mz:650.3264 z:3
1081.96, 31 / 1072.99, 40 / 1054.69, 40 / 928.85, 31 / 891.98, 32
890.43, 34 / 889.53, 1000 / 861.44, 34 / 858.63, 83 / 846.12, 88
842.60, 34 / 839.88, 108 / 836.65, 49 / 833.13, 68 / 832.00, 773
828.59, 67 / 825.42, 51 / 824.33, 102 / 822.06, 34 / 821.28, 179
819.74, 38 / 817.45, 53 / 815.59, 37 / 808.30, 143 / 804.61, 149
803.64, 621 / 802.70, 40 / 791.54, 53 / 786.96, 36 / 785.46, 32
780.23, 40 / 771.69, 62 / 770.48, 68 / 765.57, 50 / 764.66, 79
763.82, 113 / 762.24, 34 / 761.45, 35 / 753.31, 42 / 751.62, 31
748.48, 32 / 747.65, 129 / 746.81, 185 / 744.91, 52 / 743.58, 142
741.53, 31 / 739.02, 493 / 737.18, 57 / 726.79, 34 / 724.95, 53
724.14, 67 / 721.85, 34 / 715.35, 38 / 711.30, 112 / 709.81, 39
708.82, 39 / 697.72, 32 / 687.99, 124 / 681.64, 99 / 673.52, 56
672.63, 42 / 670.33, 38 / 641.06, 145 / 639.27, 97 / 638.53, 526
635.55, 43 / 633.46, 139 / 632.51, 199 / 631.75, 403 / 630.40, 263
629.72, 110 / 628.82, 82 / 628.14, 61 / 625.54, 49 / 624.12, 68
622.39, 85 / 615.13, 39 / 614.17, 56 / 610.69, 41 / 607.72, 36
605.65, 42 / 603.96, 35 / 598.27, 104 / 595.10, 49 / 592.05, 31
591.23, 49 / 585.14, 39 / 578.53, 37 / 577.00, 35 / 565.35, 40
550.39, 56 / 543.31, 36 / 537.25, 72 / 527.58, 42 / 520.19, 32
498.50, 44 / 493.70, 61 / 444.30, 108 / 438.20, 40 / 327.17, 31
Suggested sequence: GNDGEDVYLKDIWPSIK
Posterior probability: 99%
Elemental formula: C88H133N21O29
Calculated mass: 1947.9578 Da
Intensity explained: 40%
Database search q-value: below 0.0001
From protein: Aconitate hydratase A (acnA, P63433)
Species: Staphylococcus aureus
Observed mass: 1947.957 Da
Order not shown by the fragments: G1-N2, V7-K10, P14-K17
Assigned peaks: y4 (444.30) | y5 (630.40) | y10(2+) or y16(3+) (631.75) | y11(2+) (681.64) | y12(2+) (739.02) | y6 (743.58) | y13(2+) (803.64) | y14(2+) (832.00) | y7 (858.63) | y15(2+) (889.53)

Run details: The sample was obtained from Staphylococcus aureus subsp. aureus str. Newman. Protease: trypsin. Note that fragmentation was by CID. Fragment m/z values are accurate only to about 0.5.